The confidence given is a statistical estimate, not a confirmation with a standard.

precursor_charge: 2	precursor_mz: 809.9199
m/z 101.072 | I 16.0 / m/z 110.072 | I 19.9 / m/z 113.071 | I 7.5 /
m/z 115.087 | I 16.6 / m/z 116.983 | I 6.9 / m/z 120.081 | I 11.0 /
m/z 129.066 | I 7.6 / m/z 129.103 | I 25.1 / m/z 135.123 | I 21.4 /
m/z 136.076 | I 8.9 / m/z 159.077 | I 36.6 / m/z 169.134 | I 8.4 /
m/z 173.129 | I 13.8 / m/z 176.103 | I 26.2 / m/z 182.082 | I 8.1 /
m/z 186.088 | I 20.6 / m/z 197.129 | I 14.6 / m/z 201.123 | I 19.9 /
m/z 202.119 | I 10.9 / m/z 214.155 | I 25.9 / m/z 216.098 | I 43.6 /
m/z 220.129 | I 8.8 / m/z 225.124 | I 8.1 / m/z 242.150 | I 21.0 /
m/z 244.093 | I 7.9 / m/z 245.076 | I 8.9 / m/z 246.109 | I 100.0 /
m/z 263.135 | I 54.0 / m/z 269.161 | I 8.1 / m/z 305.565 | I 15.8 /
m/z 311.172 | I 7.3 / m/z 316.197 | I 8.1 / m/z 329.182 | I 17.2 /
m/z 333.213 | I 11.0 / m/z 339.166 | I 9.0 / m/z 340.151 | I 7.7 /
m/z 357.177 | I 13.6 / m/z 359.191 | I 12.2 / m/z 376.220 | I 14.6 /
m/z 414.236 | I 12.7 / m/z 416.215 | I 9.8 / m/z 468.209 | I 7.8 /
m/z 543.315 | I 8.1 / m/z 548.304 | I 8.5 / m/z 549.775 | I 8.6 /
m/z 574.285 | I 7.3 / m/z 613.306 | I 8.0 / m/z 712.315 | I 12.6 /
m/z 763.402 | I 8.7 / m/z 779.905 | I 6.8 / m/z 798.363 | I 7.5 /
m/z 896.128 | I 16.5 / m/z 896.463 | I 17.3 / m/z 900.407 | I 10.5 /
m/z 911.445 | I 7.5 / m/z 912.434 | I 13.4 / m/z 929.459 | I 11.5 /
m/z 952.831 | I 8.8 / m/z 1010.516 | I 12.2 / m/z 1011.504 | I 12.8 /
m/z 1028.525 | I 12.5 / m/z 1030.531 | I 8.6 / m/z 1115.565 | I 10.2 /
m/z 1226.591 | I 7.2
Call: QLDEKDSLVSQLSR[+0.9840], high, 90%
Molecular formula: C67H115N19O27 | Calculated monoisotopic mass: 1617.8210 Da | Mass error: +2.6 ppm | Explained intensity: 62% | Backbone bonds with an ion: 8 of 13 | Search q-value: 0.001 | Organism: Mus musculus | Measured neutral mass: 1617.825 Da | Residues whose order the peaks leave open: Q1-L2, E4-L8
Peak identities:
176.10 → y1
263.14 → y2
376.22 → y3
242.15 → b2
357.18 → b3
929.46 → b8
1028.53 → b9
1115.57 → b10
159.08 → y1-NH3
246.11 → y2-NH3
359.19 → y3-NH3
574.29 → y5-NH3
225.12 → b2-NH3
339.17 → b3-H2O
340.15 → b3-NH3
468.21 → b4-H2O
712.32 → b6-NH3
798.36 → b7-H2O
911.45 → b8-H2O
912.43 → b8-NH3
1010.52 → b9-H2O
1011.50 → b9-NH3
549.78 → b10-NH3^2
1226.59 → b11-NH3
613.31 → b11-H2O^2
101.07 → a1
214.16 → a2
329.18 → a3
173.13 → int SL-CO
201.12 → int SL
216.10 → int SQ
245.08 → int DE
416.22 → int SQLS

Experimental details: Species sampled: Mus musculus. Sample conditions: treatment: pulsed SILAC heavy lysine diet. The peptides come from proteins digested with trypsin. Acquired with HCD fragmentation.